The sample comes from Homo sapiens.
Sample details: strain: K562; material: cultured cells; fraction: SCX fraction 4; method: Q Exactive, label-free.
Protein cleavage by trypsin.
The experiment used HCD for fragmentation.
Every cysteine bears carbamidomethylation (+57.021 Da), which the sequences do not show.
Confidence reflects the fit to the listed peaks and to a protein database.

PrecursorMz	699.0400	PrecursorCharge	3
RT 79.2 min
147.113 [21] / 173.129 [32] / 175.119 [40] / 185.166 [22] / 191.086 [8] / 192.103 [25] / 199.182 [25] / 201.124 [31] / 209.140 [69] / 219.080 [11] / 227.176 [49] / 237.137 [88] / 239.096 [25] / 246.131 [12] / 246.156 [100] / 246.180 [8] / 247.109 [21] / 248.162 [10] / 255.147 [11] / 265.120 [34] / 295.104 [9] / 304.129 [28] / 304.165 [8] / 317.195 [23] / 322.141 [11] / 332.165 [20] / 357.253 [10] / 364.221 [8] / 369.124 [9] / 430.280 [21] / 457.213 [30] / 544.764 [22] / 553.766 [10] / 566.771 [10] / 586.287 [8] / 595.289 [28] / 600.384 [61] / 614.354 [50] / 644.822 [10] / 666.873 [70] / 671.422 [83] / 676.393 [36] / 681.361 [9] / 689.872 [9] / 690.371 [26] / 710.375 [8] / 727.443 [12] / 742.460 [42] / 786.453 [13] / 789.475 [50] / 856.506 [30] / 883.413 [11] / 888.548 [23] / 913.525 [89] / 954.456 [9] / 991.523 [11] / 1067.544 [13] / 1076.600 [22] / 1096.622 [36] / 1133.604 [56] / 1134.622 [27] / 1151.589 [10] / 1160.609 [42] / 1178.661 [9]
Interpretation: [+42.0106]-VDSLLKYTGYGNAAGLLAAR
ID confidence: 99%
Also possible: n/a
Elemental formula: C94H151N25O29
Calculated mass: 2094.1110 Da
Matched intensity: 34%
Protein: Chaperone Ric-8B (RIC8B, Q9NVN3)
Precursor neutral mass: 2094.098 Da
Residues whose order the peaks leave open: V1-T8, G15-L16
Annotated peaks: y1 175.12, y2 246.16, internal-YTG-H2O 304.13, y3 317.20, internal-YTG 322.14, y4 430.28, y6 600.38, y7 671.42, y8 742.46, y9 856.51, y10 913.53, y11 1076.60, y12 1133.60